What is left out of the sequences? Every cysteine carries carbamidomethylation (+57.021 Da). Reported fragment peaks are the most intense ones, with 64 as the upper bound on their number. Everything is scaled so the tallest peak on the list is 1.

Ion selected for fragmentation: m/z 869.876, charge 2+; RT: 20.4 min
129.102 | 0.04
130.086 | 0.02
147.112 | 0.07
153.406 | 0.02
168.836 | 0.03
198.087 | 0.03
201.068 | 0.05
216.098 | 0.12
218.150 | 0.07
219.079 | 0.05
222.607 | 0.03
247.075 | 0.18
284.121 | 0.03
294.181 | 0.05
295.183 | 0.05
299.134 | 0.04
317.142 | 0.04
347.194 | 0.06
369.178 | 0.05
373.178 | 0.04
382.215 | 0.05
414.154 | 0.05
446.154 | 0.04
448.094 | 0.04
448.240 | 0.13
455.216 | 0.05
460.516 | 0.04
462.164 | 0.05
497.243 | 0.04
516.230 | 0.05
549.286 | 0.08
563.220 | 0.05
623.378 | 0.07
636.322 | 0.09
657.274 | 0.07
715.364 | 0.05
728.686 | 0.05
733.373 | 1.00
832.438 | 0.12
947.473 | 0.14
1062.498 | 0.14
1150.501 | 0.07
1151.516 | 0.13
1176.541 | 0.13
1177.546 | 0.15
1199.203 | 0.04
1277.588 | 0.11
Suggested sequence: MDTNTNDDVPSTTEAK 99%
Observed mass: 1737.737 Da
Order not shown by the fragments: M1-D2, T3-N4
Interpreted peaks: 129.102 y1-H2O | 130.086 y1-NH3 | 147.112 y1 | 198.087 int(TN-H2O) | 216.098 int(TN) | 218.150 y2 | 219.079 a2 | 247.075 b2 | 347.194 y3 | 446.154 int(TNDD) | 448.240 y4 | 462.164 b4 | 516.230 int(PSTTE) | 549.286 y5 | 563.220 b5 | 636.322 y6 | 715.364 y7-H2O | 733.373 y7 | 832.438 y8 | 947.473 y9 | 1062.498 y10 | 1176.541 y11 | 1177.546 y11+i | 1277.588 y12

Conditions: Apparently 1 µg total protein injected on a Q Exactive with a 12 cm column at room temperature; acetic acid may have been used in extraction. Protein cleavage by trypsin. Fragmentation technique: HCD.